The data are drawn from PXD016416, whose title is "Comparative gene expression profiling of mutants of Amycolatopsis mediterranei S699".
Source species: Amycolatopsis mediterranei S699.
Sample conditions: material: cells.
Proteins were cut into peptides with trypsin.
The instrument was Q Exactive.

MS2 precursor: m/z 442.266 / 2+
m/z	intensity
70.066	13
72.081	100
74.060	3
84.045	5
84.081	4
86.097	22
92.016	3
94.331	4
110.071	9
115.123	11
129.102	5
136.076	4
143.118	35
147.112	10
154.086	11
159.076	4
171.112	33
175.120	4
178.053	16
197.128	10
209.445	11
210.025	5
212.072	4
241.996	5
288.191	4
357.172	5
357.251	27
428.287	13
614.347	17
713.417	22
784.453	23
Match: VAVE(+57.02)APLK
Assignment confidence: 0.90
Modified residues: carbamidomethylation on E4; Bond coverage: 6 of 7; Taxon: Amycolatopsis mediterranei
Fragment assignments: {"imm(V)": 72.081, "a2": 143.118, "b2": 171.112, "y3": 357.251, "y7": 784.453, "imm(L/I)": 86.097, "y6": 713.417, "y5": 614.347, "y4": 428.287, "imm(P)": 70.066, "y1": 147.112, "y1-H2O": 129.102, "imm(K-NH3)": 84.081}